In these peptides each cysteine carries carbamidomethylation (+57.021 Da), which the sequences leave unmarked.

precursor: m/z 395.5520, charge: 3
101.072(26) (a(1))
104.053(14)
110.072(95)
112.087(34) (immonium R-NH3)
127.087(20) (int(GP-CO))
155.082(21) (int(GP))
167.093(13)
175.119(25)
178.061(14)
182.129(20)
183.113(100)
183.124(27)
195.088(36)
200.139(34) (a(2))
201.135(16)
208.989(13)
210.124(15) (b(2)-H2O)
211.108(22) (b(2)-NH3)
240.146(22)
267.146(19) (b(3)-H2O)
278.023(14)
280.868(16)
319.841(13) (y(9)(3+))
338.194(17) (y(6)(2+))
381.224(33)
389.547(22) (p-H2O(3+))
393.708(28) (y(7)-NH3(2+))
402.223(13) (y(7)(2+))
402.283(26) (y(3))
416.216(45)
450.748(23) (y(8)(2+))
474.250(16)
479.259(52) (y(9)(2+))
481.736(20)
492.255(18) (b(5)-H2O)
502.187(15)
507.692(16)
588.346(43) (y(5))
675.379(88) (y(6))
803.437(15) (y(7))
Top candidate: QVGPQSGEVRK
Posterior probability: 99%
Mods: none
Theoretical neutral mass: 1183.6309 Da
Error: +2.7 ppm
Matched intensity: 49%
Source protein: Methyl-CpG-binding domain protein 1 (MBD1, Q9UIS9)

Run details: The sample material stems from Homo sapiens. Digestion enzyme: trypsin. Fragmentation: HCD.